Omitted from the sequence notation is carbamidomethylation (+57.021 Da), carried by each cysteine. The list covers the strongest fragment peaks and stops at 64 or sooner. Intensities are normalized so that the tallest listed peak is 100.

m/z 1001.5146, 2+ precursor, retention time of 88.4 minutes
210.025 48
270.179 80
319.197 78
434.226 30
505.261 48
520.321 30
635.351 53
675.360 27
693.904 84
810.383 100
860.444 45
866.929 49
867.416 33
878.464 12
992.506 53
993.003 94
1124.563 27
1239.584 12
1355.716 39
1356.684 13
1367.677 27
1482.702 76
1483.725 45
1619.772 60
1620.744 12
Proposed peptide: VAVLHDKDTYGQGLADATK, 99%
Molecular formula: C87H140N24O30
Cleavages seen: 11 of 18
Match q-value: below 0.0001
Matched peaks:
mz,ion
319.197,y3
434.226,y4
505.261,y5
675.360,y7
860.444,y9
1124.563,y11
1239.584,y12
1367.677,y13
1482.702,y14
1619.772,y15
810.383,y15 2+
866.929,y16 2+
270.179,b3
520.321,b5
635.351,b6
878.464,b8
992.506,p-H2O 2+
993.003,p-NH3 2+

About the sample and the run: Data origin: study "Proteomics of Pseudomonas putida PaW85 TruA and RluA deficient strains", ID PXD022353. Sample from Pseudomonas putida KT2440. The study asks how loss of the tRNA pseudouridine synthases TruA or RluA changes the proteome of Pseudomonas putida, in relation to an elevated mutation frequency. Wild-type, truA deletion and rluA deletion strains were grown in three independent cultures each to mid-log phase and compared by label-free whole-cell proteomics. Sample details: strain: PaW85 (KT2440 isogenic); material: whole cells; genotype: truA deletion; medium: M9 glucose + casamino acids; time: mid-log phase. Proteins were proteolysed with trypsin. The instrument used was LTQ Orbitrap XL.